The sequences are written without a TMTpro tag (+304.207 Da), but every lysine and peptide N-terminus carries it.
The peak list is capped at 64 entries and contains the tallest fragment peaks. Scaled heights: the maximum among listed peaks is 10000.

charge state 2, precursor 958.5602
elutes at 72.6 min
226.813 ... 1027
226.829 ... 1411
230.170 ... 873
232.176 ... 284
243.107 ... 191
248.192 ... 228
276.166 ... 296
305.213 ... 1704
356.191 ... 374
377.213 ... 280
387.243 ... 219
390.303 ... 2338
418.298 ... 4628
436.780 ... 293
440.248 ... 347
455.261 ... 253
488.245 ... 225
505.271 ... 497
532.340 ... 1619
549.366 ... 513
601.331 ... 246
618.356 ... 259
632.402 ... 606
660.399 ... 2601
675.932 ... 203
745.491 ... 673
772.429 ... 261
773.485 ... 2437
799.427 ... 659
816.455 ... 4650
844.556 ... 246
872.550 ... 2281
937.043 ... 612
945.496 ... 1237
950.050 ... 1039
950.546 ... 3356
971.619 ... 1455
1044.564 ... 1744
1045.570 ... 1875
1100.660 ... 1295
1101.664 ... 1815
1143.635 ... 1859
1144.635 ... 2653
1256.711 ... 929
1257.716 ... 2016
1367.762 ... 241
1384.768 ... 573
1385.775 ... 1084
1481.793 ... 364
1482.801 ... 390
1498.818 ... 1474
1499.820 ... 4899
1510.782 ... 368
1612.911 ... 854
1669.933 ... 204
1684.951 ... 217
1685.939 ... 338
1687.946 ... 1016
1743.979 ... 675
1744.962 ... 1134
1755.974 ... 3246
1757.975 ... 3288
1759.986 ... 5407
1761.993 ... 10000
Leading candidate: INQLVVEPTLQTTR
Probability: 0.99
Other possibilities: n/a
PTMs: only the fixed ones
Calculated mass: 1915.1063 Da
Precursor error: -0.2 ppm
Backbone bonds with an ion: 11 of 13
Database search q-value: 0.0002
Residues the ladder does not order: P8-T9, T13-R14
Peak annotations:
y(2) 276.17
y(3) 377.21
y(4) 505.27
y(5) 618.36
y(7) 816.46
y(8) 945.50
y(9) 1044.56
y(10) 1143.64
y(11) 1256.71
y(12) 1384.77
y(13) 1498.82
b(1) 418.30
b(2) 532.34
b(3) 660.40
b(4) 773.49
b(5) 872.55
b(6) 971.62
b(7) 1100.66
y(4)-NH3 488.25
y(5)-NH3 601.33
y(7)-NH3 799.43
y(13)-NH3 1481.79
a(1) 390.30
a(3) 632.40
a(4) 745.49
a(5) 844.56
parent-NH3(2+) 950.05
int(NQL) 356.19
int(PTLQ) 440.25
int(NQLV) 455.26
cleaved tag 305.21
y(9) M+1 1045.57
y(13)-NH3 M+1 1482.80

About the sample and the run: enzyme=trypsin. MS/MS acquired on Orbitrap Fusion Lumos.